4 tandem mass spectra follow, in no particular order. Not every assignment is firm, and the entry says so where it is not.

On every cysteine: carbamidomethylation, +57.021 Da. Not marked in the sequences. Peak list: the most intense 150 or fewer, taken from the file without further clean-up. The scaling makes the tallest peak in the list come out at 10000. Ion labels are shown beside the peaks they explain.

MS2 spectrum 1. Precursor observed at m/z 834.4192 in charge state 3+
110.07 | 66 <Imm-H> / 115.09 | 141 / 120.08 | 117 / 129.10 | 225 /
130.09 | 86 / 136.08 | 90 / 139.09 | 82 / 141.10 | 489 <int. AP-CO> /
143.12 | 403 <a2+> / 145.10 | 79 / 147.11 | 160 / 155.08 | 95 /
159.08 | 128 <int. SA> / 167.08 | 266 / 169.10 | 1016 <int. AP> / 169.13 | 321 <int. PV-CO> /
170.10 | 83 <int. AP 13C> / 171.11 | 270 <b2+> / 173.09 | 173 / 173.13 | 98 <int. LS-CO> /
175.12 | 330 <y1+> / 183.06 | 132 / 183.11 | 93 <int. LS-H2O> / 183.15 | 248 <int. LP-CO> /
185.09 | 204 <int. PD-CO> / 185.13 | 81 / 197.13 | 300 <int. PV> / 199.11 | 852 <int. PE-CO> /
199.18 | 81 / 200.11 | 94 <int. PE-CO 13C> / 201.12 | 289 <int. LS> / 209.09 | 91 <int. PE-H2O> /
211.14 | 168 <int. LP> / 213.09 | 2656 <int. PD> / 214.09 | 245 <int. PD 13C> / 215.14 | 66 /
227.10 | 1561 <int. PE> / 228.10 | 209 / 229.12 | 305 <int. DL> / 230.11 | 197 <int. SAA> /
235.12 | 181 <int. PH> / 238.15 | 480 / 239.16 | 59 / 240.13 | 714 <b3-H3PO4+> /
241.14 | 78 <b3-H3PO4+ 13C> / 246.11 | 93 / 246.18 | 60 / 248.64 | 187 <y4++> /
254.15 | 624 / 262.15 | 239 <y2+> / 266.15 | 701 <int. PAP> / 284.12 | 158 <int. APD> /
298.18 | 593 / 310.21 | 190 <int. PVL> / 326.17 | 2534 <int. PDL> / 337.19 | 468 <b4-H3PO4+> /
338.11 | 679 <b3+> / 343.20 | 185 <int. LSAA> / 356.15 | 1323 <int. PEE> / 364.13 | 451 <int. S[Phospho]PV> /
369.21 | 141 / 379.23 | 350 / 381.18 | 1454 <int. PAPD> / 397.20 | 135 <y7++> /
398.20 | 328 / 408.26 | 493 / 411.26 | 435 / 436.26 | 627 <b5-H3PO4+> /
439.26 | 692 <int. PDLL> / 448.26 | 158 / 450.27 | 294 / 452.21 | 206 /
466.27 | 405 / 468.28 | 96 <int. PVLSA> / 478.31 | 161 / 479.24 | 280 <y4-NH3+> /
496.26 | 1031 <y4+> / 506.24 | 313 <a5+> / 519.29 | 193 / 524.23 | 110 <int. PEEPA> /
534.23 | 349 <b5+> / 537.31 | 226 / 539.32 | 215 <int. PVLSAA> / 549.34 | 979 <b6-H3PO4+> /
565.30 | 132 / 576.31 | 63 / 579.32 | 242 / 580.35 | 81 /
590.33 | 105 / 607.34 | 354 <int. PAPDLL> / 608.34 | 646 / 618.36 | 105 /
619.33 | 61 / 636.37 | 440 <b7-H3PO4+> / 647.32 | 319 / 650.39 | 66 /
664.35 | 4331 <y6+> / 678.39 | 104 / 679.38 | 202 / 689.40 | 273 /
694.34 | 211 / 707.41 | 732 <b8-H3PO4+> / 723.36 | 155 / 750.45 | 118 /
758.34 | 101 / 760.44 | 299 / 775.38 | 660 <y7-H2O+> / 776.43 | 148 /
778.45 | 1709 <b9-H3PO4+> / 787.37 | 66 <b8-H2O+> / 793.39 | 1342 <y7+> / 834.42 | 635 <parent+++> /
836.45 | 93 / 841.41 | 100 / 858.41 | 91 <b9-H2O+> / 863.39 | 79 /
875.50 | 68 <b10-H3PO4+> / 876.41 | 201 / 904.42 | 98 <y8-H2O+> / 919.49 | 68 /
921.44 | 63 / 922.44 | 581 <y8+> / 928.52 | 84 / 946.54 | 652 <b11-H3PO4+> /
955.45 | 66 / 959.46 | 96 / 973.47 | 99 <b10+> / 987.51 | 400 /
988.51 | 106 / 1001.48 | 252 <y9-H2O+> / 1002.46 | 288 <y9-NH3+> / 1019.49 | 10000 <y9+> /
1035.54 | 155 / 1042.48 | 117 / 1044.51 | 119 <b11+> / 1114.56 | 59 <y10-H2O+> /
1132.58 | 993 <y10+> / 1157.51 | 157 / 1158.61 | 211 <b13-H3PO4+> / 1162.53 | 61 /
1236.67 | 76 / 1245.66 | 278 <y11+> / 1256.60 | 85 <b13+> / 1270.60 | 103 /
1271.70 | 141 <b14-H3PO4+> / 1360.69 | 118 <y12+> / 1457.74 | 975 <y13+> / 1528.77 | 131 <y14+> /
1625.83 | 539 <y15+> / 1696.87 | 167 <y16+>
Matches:
* VAS[Phospho]PVLSAAPAPDLLPEEPAPHSR [0.80]
* AVS[Phospho]PVLSAAPAPDLLPEEPAPHSR [0.10]

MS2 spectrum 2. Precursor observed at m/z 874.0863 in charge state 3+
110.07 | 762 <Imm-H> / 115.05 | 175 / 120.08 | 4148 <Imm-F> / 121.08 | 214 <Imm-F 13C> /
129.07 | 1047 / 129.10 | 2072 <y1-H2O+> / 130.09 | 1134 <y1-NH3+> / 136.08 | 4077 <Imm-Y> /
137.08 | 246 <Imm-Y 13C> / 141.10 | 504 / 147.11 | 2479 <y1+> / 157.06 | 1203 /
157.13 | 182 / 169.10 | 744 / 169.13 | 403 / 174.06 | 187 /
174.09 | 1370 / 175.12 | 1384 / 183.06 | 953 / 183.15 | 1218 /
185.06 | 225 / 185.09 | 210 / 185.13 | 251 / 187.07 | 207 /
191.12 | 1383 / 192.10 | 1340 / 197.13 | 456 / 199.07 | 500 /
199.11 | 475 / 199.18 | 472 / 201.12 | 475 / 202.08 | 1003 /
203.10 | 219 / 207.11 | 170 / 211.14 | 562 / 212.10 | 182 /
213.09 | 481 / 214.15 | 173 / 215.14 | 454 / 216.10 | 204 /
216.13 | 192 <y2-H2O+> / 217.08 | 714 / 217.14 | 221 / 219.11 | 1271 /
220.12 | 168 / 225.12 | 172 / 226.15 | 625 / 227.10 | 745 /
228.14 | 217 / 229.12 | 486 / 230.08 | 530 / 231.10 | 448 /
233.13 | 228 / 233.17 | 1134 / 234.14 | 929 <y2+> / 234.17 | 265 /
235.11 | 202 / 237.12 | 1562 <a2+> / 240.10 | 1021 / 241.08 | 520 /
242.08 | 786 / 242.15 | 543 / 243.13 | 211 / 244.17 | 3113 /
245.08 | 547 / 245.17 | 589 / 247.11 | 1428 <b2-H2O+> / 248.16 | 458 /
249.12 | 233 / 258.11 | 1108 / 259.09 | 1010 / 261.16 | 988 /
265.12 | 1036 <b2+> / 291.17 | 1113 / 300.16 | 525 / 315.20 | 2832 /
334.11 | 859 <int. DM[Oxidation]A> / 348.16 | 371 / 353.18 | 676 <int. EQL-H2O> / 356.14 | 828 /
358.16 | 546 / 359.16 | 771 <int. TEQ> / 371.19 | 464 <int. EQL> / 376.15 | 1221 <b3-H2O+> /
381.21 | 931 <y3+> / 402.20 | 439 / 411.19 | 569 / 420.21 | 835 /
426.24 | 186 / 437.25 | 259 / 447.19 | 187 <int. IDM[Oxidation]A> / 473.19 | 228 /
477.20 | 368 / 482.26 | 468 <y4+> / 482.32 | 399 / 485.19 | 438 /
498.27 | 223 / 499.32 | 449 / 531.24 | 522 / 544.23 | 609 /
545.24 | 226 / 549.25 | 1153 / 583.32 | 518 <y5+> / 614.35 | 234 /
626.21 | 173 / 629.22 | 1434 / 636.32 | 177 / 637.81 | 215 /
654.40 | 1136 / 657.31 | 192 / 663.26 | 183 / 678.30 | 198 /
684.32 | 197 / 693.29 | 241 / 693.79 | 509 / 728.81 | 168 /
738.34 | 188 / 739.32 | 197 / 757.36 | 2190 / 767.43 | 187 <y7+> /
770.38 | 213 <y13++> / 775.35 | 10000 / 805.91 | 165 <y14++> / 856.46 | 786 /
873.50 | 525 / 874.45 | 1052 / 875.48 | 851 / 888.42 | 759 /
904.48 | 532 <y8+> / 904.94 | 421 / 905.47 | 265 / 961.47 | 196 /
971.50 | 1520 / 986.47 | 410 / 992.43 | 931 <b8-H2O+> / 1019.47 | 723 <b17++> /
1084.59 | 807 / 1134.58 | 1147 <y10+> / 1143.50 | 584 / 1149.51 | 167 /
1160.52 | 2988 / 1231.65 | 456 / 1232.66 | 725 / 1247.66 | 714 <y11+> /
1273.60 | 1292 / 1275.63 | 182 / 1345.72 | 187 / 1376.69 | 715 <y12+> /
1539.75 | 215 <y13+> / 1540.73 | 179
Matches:
* YTEQLIDM[Oxidation]AYEITEHLATTFSK [0.90]

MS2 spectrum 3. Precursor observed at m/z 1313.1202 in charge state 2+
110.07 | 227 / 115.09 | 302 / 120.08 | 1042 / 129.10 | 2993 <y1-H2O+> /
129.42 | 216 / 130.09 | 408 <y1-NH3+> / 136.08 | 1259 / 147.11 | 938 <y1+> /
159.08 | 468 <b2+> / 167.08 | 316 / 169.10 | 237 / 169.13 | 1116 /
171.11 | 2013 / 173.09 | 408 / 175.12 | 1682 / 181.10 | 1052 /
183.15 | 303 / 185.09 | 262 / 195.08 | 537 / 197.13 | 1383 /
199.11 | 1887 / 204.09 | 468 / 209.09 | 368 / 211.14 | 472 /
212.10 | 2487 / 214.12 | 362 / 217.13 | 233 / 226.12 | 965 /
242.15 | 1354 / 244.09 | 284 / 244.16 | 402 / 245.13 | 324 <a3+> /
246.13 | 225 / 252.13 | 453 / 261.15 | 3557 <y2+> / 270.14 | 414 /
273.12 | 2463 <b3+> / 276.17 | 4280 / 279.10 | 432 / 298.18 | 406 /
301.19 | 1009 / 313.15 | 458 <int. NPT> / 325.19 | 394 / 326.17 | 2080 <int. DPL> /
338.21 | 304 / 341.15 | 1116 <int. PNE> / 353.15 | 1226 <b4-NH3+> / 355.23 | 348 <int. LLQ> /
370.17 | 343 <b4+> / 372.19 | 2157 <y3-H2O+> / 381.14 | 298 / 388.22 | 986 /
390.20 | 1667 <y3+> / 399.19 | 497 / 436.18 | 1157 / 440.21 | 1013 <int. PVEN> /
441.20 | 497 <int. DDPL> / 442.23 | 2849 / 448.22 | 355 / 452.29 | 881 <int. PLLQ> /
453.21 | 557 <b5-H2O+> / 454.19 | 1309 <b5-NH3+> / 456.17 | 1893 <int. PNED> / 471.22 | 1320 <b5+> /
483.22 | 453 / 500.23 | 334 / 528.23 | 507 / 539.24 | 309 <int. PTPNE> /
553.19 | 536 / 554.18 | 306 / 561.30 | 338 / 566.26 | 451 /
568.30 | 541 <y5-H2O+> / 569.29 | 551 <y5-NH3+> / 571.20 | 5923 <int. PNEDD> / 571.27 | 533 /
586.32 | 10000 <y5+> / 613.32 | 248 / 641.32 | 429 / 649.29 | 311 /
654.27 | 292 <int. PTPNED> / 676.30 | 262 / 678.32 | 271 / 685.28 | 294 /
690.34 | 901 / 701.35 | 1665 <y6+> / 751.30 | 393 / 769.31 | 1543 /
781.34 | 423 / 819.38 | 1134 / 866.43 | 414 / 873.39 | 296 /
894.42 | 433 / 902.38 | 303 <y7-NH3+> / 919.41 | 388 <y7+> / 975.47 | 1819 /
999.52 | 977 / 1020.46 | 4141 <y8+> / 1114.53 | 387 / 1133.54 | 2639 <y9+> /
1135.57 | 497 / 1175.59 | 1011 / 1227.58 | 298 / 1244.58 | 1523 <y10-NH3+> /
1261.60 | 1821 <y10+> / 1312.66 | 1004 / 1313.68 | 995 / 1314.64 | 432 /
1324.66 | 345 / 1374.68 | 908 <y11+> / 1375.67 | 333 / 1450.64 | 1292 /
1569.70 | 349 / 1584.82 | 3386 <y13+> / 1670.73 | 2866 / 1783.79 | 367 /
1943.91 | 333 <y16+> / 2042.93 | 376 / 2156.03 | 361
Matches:
* TGNPTPNEDDPLLQITW[Dioxidation]DPVENK [0.90]

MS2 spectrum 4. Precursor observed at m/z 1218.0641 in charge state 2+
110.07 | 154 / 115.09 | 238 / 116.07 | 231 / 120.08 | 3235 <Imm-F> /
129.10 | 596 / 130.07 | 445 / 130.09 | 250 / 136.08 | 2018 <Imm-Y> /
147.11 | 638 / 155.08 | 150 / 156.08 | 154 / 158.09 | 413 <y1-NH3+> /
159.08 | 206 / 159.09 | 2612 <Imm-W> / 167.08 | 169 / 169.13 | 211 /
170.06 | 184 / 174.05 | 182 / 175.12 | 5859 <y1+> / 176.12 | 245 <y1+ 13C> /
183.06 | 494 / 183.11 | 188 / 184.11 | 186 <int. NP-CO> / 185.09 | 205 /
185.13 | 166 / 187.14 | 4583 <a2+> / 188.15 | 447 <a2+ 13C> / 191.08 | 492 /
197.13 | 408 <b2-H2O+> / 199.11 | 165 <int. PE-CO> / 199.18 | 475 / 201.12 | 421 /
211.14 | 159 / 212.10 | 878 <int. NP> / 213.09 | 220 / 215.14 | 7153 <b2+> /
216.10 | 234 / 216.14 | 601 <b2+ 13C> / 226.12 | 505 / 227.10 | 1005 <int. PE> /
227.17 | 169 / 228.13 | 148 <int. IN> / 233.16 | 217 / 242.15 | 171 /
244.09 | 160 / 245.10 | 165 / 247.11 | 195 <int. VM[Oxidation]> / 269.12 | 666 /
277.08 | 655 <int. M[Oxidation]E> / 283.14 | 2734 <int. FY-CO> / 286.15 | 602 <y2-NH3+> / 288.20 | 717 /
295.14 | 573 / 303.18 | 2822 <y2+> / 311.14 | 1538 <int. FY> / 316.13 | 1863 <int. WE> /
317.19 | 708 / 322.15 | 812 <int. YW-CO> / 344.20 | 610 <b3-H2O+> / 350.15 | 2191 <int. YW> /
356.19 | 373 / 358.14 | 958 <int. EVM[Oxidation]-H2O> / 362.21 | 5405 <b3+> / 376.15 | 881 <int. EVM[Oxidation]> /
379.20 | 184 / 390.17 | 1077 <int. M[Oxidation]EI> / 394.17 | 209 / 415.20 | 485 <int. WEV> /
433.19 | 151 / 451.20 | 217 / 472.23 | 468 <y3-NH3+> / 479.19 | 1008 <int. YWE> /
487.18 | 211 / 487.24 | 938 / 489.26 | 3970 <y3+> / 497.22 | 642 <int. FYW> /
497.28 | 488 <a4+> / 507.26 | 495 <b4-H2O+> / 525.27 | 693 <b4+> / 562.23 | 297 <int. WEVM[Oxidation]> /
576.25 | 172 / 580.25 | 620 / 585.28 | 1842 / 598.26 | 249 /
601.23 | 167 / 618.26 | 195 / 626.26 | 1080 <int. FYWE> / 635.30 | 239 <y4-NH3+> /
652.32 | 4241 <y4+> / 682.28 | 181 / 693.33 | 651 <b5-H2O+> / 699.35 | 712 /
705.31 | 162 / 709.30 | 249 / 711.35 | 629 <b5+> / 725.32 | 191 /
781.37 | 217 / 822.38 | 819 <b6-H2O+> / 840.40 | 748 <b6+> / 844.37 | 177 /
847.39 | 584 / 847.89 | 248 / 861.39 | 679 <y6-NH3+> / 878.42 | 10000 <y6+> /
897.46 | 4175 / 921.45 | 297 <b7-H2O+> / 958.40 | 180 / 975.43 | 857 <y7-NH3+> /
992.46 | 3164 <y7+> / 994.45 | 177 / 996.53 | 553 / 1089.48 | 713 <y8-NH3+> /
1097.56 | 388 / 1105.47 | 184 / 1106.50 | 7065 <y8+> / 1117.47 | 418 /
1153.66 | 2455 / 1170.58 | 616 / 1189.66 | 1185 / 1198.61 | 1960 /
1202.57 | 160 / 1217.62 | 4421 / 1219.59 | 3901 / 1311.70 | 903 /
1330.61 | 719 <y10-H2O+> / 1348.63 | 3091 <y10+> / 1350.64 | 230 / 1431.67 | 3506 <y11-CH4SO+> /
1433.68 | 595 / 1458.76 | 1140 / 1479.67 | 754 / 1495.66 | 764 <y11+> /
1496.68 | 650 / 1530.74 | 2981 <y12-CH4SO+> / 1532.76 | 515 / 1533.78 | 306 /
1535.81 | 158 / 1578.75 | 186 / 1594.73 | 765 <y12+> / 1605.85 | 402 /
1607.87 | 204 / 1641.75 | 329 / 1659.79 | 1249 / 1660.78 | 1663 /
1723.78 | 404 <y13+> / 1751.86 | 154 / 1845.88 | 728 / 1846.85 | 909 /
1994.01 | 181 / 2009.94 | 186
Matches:
* TIFYWEVM[Oxidation]EINNPEYWQR via the M+1 peak [0.99]

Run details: The study covers Spodoptera frugiperda and Trichoplusia ni. The digestion used trypsin. Note that fragments of known charge are reported as if singly charged.